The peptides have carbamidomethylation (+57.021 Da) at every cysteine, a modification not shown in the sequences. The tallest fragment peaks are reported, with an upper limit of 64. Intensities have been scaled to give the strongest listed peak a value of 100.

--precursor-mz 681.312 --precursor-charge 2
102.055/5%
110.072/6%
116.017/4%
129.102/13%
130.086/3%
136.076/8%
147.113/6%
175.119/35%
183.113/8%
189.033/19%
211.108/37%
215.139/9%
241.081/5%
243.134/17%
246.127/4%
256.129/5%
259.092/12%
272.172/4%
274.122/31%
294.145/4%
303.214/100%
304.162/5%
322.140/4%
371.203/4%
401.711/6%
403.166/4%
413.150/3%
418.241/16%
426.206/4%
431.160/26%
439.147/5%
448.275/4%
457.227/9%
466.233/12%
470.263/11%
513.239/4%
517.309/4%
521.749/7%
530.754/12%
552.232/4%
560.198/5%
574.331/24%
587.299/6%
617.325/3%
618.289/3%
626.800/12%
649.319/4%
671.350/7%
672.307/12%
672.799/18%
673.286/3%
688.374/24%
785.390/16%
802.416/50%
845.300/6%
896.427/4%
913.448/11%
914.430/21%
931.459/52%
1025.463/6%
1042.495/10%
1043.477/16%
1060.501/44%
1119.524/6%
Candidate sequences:
#1 [Formyl]-CLEENNGVDKR [moderate]
#2 [Formyl]-CIEENNGVDKR [very low]
I/L variants: identical fragment masses.
Ion assignments, assuming the first: 102.06 -> imm(E), 175.12 -> y1, 189.03 -> b1, 215.14 -> LE-CO internal, 241.08 -> EE-H2O internal, 243.13 -> LE internal, 259.09 -> EE internal, 274.12 -> a2, 303.21 -> y2, 401.71 -> y7²⁺, 403.17 -> a3, 413.15 -> b3-H2O, 418.24 -> y3, 431.16 -> b3, 457.23 -> y8-H2O²⁺, 466.23 -> y8²⁺, 517.31 -> y4, 521.75 -> y9-H2O²⁺, 530.75 -> y9²⁺, 560.20 -> b4, 574.33 -> y5, 587.30 -> y10²⁺, 671.35 -> y6-NH3, 672.31 -> p-H2O²⁺, 672.80 -> p-NH3²⁺, 688.37 -> y6, 785.39 -> y7-NH3, 802.42 -> y7, 913.45 -> y8-H2O, 914.43 -> y8-NH3, 931.46 -> y8, 1042.50 -> y9-H2O, 1043.48 -> y9-NH3, 1060.50 -> y9

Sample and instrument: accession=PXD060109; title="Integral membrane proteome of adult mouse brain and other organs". The biological source of the sample is Mus musculus. Experimental condition: genotype: wild type; material: forebrain; extract: integral membrane fraction (carbonate-extracted); time: adult. The protein sample was treated with trypsin for digestion.